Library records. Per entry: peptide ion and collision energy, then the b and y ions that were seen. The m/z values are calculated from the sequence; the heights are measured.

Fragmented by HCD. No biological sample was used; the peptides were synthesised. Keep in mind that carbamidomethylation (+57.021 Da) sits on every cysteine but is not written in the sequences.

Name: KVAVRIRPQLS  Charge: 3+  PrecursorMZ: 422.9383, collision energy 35
569.856: 100% y_10^2
520.322: 41% y_9^2
106.050: 2% y_1
713.430: 2% y_6
219.134: 1% y_2
444.245: 1% y_4
484.804: 1% y_8^2

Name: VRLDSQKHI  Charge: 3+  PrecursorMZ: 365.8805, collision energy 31
827.473: 100% b_7
484.288: 39% b_4
699.378: 22% b_6
482.770: 13% b_8^2
369.261: 10% b_3
571.320: 9% b_5
256.177: 8% b_2
727.373: 4% y_6
185.134: 3% b_3^2

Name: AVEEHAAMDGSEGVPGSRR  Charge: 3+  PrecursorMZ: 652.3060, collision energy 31
695.331: 100% y_14^2
763.860: 78% y_15^2
659.812: 72% y_13^2
892.903: 72% y_17^2
501.260: 50% y_10^2
572.326: 28% y_5
624.294: 28% y_12^2
828.381: 28% y_16^2
171.113: 22% b_2
286.667: 22% y_5^2
175.119: 17% y_1
364.712: 17% y_7^2
566.257: 17% b_5
637.294: 17% b_6
300.155: 11% b_3
558.773: 11% y_11^2
708.331: 6% b_7
1284.516: 6% b_13

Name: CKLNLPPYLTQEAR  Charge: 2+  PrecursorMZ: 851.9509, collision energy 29
1074.558: 100% y_9
629.344: 26% b_5
402.217: 11% b_3
289.133: 10% b_2
1301.685: 10% y_11
977.505: 9% y_8
516.260: 8% b_4
1187.642: 8% y_10
1414.769: 7% y_12
537.783: 5% y_9^2
246.156: 3% y_2
604.305: 3% y_5
726.397: 2% b_6
771.936: 2% y_13^2

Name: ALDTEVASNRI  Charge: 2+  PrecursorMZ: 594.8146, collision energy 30
659.383: 100% y_6
560.315: 99% y_5
1004.501: 75% y_9
489.278: 46% y_4
788.426: 46% y_7
889.474: 44% y_8
185.128: 43% b_2
300.155: 29% b_3
132.102: 21% y_1
401.203: 12% b_4
530.246: 12% b_5
402.246: 8% y_3
529.267: 6% b_10^2

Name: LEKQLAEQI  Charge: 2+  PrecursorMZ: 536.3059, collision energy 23
470.759: 100% b_8^2
812.451: 72% b_7
243.134: 70% b_2
829.478: 62% y_7
260.160: 48% y_2
612.372: 47% b_5
683.409: 43% b_6
940.510: 35% b_8
415.243: 33% y_7^2
460.240: 25% y_4
132.102: 20% y_1
389.203: 17% y_3
406.729: 17% b_7^2
958.520: 15% y_8
499.287: 12% b_4
701.383: 9% y_6
573.324: 7% y_5
371.229: 4% b_3
479.764: 4% y_8^2
342.208: 2% b_6^2

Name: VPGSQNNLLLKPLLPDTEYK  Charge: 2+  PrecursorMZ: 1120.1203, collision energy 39
752.346: 100% y_6
310.176: 45% y_2
1075.567: 37% y_9
540.266: 34% y_4
865.430: 18% y_7
697.326: 15% b_7
147.113: 14% y_1
810.410: 14% b_8
923.495: 11% b_9
1203.662: 9% y_10
655.293: 8% y_5
197.128: 7% b_2
439.219: 7% y_3
583.283: 6% b_6
1036.579: 6% b_10
469.241: 5% b_5
1316.746: 5% y_11
254.150: 4% b_3
341.182: 4% b_4
1429.830: 4% y_12
978.514: 3% y_8
1164.674: 2% b_11
1542.914: 2% y_13

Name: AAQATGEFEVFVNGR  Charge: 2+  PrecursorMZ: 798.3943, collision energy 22
1153.564: 100% y_10
271.140: 78% b_3
1254.611: 63% y_11
1325.648: 63% y_12
443.225: 59% b_5
342.177: 57% b_4
592.320: 56% y_5
1004.468: 42% b_10
1250.605: 42% b_12
727.357: 40% y_13^2
967.500: 38% y_8
629.289: 35% b_7
346.183: 30% y_3
445.252: 30% y_4
776.357: 29% b_8
232.140: 26% y_2
820.431: 26% y_7
691.389: 25% y_6
1096.542: 21% y_9
1151.537: 21% b_11
143.081: 12% b_2
905.400: 12% b_9
175.119: 10% y_1
500.246: 6% b_6

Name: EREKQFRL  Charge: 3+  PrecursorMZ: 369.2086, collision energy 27
435.271: 100% y_3
563.330: 54% y_4
543.289: 42% b_4
415.194: 23% b_3
336.177: 14% b_5^2
288.203: 12% y_2
286.151: 11% b_2
487.762: 9% b_7^2
488.788: 6% y_7^2
132.102: 5% y_1
346.216: 5% y_5^2
282.169: 3% y_4^2
218.139: 2% y_3^2
272.148: 2% b_4^2
409.711: 2% b_6^2
410.737: 2% y_6^2
671.347: 1% b_5
691.425: 1% y_5

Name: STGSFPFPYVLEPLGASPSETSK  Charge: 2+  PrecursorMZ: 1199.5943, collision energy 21
959.993: 100% y_18^2
1073.547: 64% y_11
1674.859: 36% y_16
724.330: 29% b_7
1325.641: 29% b_12
648.320: 21% y_6
735.352: 21% y_7
1202.590: 21% y_12
1315.674: 21% y_13
1918.980: 21% y_18
480.209: 14% b_5
863.411: 14% y_9
984.446: 14% b_9
1033.528: 14% y_19^2
1083.515: 14% b_10
1196.599: 14% b_11
1414.742: 14% y_14
837.933: 7% y_16^2

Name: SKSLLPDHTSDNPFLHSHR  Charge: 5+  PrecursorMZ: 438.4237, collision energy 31
536.269: 100% y_4
399.210: 85% y_3
416.250: 75% b_4
649.353: 74% y_5
447.241: 60% y_7^2
175.119: 55% y_1
268.638: 49% y_4^2
216.134: 32% b_2
298.496: 29% y_7^3
398.714: 25% y_6^2
796.421: 20% y_6
312.178: 16% y_2
303.166: 15% b_3
655.815: 13% y_11^2
893.474: 13% y_7
553.926: 12% y_14^3
504.262: 9% y_8^2
483.232: 8% y_12^3
605.292: 7% y_10^2
200.109: 6% y_3^2
648.315: 6% b_12^2
521.575: 5% y_13^3
591.293: 4% b_11^2
724.345: 4% y_12^2
156.593: 2% y_2^2
439.740: 1% b_8^2
1007.517: 1% y_8
1209.576: 1% y_10

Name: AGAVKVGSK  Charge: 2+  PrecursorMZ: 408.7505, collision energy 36
390.235: 100% y_4
518.330: 100% y_5
129.066: 66% b_2
291.166: 55% y_3
617.398: 54% y_6
200.103: 44% b_3
147.113: 42% y_1
373.232: 42% y_8^2
745.457: 28% y_8
344.721: 20% y_7^2
234.145: 18% y_2
688.435: 18% y_7
309.203: 17% y_6^2
259.668: 8% y_5^2
299.171: 7% b_4
526.335: 4% b_6

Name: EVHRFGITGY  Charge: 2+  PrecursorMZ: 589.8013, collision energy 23
182.081: 100% y_1
475.746: 87% y_8^2
470.754: 44% b_8^2
340.150: 38% y_3
499.264: 32% b_9^2
839.452: 25% b_7
239.103: 21% y_2
522.278: 17% b_4
525.280: 16% y_9^2
813.425: 15% y_7
950.484: 15% y_8
366.177: 13% b_3
420.230: 12% b_7^2
657.324: 8% y_6
229.118: 6% b_2
453.234: 6% y_4
726.368: 5% b_6
669.347: 4% b_5
940.500: 4% b_8
363.688: 3% b_6^2
510.256: 3% y_5